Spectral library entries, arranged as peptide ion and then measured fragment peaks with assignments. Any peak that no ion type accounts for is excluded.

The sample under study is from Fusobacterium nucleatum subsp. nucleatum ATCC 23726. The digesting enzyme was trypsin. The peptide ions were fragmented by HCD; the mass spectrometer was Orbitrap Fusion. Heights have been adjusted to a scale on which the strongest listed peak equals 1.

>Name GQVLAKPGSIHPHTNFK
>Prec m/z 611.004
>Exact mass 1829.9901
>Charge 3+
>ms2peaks
147.112 = 0.084 y1,
169.061 = 0.255 b2-17,
185.165 = 0.070 internal VL-28,
186.087 = 1.000 b2,
200.140 = 0.240 internal AK,
213.160 = 0.090 internal VL,
235.119 = 0.112 internal HP,
285.157 = 0.419 b3,
294.182 = 0.079 y2,
372.197 = 0.146 y6^2,
398.239 = 0.053 b4,
408.227 = 0.087 y3,
469.275 = 0.054 b5,
492.258 = 0.193 internal PGSIH,
509.274 = 0.177 y4,
569.290 = 0.067 y10^2,
597.282 = 0.076 internal PHTNF,
608.816 = 0.072 y11-18^2,
609.317 = 0.094 y11-17^2,
617.823 = 0.473 y11^2,
646.333 = 0.153 y5,
681.871 = 0.141 y12^2,
717.391 = 0.093 y13^2,
725.375 = 0.099 y6-18,
743.386 = 0.705 y6,
773.929 = 0.084 y14^2,
823.465 = 0.060 y15^2,
880.444 = 0.091 y7,
951.559 = 0.054 b10,
1137.578 = 0.058 y10,
1217.619 = 0.072 y11-17,
1234.634 = 0.447 y11
Estimated confidence: confident, 99%

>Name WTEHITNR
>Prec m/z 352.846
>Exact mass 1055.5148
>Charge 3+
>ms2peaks
102.054 = 0.260 imm E,
110.071 = 1.000 imm H,
159.092 = 0.638 imm W,
175.119 = 0.364 y1,
320.681 = 0.205 y5^2,
390.211 = 0.764 y3,
503.297 = 0.649 y4,
640.355 = 0.167 y5
Estimated confidence: confident, 98%

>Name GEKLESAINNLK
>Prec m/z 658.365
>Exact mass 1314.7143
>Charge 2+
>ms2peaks
129.102 = 1.000 y1-18,
147.113 = 0.108 y1,
159.077 = 0.107 a2,
297.157 = 0.073 b3-18,
374.241 = 0.101 y3,
410.242 = 0.192 b4-18,
428.253 = 0.257 b4,
471.259 = 0.082 y4-17,
488.286 = 0.191 y4,
565.335 = 0.114 y10^2,
601.371 = 0.101 y5,
672.407 = 0.085 y6,
759.440 = 0.275 y7,
870.470 = 0.107 y8-18,
888.484 = 0.469 y8,
1001.569 = 0.320 y9
Estimated confidence: confident, 99%